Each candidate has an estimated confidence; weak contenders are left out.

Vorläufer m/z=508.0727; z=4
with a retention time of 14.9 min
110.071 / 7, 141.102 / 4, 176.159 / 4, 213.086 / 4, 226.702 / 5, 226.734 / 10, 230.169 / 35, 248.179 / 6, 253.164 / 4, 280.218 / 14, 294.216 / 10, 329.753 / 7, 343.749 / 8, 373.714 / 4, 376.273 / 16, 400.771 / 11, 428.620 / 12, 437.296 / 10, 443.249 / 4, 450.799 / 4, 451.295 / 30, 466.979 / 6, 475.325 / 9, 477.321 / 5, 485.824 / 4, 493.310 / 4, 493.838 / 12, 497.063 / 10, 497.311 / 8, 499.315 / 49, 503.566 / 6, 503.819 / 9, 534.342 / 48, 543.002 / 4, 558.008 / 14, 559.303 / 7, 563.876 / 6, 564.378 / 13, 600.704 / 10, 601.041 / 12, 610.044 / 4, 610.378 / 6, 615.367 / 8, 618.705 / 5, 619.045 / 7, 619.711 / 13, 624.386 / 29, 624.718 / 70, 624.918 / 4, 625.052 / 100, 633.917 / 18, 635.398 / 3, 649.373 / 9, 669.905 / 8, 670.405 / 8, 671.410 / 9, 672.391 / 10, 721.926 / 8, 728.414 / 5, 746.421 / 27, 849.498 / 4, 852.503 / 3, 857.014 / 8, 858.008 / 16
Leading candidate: (+229.16)-K(+229.16)VNTLIRPDGTK(+229.16)
P(correct): 99%
Molecular formula: C82[13C]12H164N21[15N]3O24 | Monoisotopic mass: 2028.2664 Da | Precursor error: -2.3 ppm | Explained intensity: 42% | Precursor neutral mass: 2028.262 Da | Order taken from the database: none
What each peak is: internal PD at 213.086 | cleaved tag at 230.169 | b1²⁺ at 294.216 | b2²⁺ at 343.749 | y5²⁺ at 373.714 | y1 at 376.273 | b3²⁺ at 400.771 | b7³⁺ at 428.620 | y6-NH3²⁺ at 443.249 | b4²⁺ at 451.295 | y2 at 477.321 | b9³⁺ at 499.315 | precursor-H2O⁴⁺ at 503.566 | precursor-NH3⁴⁺ at 503.819 | y3 at 534.342 | b6²⁺ at 564.378 | y9²⁺ at 615.367 | b7-NH3²⁺ at 633.917 | y4 at 649.373 | y10²⁺ at 672.391 | y11²⁺ at 721.926 | y5-H2O at 728.414 | y5 at 746.421

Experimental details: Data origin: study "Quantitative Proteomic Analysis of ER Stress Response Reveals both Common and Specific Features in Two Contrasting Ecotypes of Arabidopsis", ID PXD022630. The sample is from Arabidopsis thaliana. Sample details: material: whole seedlings. Peptides were produced with trypsin as the protease. The instrument was Q Exactive, and the fragmentation method was HCD.